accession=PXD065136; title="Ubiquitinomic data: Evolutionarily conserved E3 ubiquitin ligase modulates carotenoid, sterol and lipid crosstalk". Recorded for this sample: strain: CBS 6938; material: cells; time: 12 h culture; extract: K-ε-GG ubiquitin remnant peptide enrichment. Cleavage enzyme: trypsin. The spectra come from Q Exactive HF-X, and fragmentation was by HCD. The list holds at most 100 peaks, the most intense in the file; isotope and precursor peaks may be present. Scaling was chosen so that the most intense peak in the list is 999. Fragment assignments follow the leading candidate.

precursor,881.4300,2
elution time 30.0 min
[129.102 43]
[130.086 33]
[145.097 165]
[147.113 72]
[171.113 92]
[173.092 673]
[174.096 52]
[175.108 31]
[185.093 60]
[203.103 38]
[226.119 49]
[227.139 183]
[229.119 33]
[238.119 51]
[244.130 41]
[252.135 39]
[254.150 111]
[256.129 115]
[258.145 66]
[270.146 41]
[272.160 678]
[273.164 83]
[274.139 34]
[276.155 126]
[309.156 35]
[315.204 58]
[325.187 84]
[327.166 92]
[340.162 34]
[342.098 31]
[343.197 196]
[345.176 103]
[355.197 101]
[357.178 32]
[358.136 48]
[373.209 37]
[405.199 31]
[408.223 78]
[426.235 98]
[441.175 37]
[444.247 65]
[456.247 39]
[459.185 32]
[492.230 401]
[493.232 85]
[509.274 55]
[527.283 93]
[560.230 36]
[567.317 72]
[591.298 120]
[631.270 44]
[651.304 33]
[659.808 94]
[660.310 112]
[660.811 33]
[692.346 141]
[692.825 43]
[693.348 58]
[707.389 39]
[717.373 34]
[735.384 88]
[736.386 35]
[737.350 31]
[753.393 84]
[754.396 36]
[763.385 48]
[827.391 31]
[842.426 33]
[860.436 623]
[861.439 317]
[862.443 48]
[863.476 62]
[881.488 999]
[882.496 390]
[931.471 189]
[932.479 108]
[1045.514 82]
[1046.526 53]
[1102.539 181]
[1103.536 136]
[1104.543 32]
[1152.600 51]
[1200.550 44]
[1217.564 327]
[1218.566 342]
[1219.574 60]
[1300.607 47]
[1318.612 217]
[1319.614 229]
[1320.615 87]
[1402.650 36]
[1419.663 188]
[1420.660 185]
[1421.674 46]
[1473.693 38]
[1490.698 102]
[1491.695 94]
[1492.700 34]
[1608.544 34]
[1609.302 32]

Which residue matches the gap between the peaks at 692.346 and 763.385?
The difference is 71.039, which corresponds to alanine (A), residue mass 71.037.

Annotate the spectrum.
y1 +K (147.113), y2 +E (276.155), y3 +E (405.199), y4 +S (492.230), y5 +V (591.298), y6 +T (692.346), y7 +A (763.385), y8 +P (860.436), y9 +A (931.471), y10 +N (1045.514), y11 +G (1102.539), y12 +N(deam) (1217.564), y13 +T (1318.612), y13 2+ (659.808), y14 +T (1419.663), y15 +A (1490.698), b2 +TA (173.092), b3 +V (272.160), b4 +A (343.197), b5 +T (444.247), y1-H2O (129.102), y1-NH3 (130.086), y2-H2O (258.145), y8-H2O (842.426), y13-H2O (1300.607), b3-H2O (254.150), b4-H2O (325.187), b5-H2O (426.235), b6-H2O (527.283), a2 (145.097), a4 (315.204), internal-AV (171.113), internal-TT-CO (175.108), internal-TT-H2O (185.093), internal-TT (203.103), internal-PAT-H2O (252.135), internal-ATT-H2O (256.129), internal-PAT (270.146), internal-ATT (274.139), internal-GNAP (340.162), internal-N(deam)GNA (358.136), internal-VATT (373.209), internal-PATVS (456.247), b2 M+1 (174.096), b3 M+1 (273.164), y4 M+1 (493.232), y13 2+ M+1 (660.310), y13 2+ M+2 (660.811), y6 M+1 (693.348), y8 M+1 (861.439), y8 M+2 (862.443), y9 M+1 (932.479), y10 M+1 (1046.526), y11 M+1 (1103.536), y11 M+2 (1104.543), y12 M+1 (1218.566), y12 M+2 (1219.574), y13 M+1 (1319.614), y13 M+2 (1320.615), y14 M+1 (1420.660), y14 M+2 (1421.674), y15 M+1 (1491.695), y15 M+2 (1492.700)

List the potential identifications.
TAVATTN(deam)GNAPATVSEEK
Confidence: near certain

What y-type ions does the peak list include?
y1, y2, y3, y4, y5, y6, y7, y8, y9, y10, y11, y12, y13, y14 and y15.

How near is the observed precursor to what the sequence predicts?
Theory gives m/z 881.4287; the error is then +1.5 ppm.

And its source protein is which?
Uncharacterized protein (A0A0F7SGZ2), residues 69 to 86.